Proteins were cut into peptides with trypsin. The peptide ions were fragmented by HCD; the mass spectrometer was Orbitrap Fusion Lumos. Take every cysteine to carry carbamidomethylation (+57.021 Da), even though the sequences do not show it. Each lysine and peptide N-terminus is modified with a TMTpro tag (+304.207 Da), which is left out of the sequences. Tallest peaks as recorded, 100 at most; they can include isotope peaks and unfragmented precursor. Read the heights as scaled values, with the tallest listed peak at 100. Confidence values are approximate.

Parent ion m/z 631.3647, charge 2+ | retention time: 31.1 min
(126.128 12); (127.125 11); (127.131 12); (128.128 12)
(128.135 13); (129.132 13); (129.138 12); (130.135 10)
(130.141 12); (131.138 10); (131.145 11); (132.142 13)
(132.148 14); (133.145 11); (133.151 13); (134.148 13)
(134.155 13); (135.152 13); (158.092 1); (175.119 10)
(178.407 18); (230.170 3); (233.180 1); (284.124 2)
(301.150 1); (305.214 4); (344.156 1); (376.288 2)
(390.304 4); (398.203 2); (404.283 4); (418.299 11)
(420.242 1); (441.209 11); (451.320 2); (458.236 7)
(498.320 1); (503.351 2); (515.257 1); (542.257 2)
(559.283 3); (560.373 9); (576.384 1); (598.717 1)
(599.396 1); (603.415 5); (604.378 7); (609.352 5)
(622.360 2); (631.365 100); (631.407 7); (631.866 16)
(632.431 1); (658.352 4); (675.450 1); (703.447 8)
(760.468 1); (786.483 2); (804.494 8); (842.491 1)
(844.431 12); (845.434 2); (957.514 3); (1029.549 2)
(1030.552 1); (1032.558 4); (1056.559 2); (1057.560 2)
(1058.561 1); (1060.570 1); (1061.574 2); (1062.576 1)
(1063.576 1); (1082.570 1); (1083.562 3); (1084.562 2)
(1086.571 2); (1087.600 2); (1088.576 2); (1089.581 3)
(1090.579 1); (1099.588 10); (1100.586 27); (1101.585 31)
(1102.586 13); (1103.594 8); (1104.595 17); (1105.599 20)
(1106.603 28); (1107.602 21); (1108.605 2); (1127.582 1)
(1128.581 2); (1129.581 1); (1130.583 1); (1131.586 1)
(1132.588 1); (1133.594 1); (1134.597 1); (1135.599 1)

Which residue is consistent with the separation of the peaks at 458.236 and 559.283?
The interval measures 101.047 and matches threonine (T), residue mass 101.048.

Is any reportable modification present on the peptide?
No, none to report.

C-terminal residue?
Arginine (R).

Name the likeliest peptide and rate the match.
LWVTPGER (0.99)

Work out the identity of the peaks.
y1 at 175.12, y4 at 458.24, y5 at 559.28, y6 at 658.35, y7 at 844.43, b1 at 418.30, b2 at 604.38, b3 at 703.45, b4 at 804.49, y1-NH3 at 158.09, y3-NH3 at 344.16, y4-NH3 at 441.21, y5-NH3 at 542.26, b4-H2O at 786.48, a1 at 390.30, a2 at 576.38, a3 at 675.45, prec-H2O²⁺ at 622.36, prec²⁺ at 631.37, PGE internal at 284.12, whole tag at 305.21, reporter at 126.13, reporter at 127.13, reporter at 127.13, reporter at 128.13, reporter at 128.14, reporter at 129.13, reporter at 129.14, reporter at 130.14, reporter at 130.14, reporter at 131.14, reporter at 131.15, reporter at 132.14, reporter at 132.15, reporter at 133.15, reporter at 133.15, reporter at 134.15, reporter at 134.16, reporter at 135.15, prec²⁺ 13C at 631.87, y7 13C at 845.43

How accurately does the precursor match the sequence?
Taking 631.3648 as the calculated m/z, the error equals -0.2 ppm.

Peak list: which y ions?
y1, y4, y5, y6 and y7.

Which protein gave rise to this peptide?
Uncharacterized protein KIAA2013 (KIAA2013, Q8IYS2), residues 107 to 114.

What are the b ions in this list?
b1, b2, b3 and b4.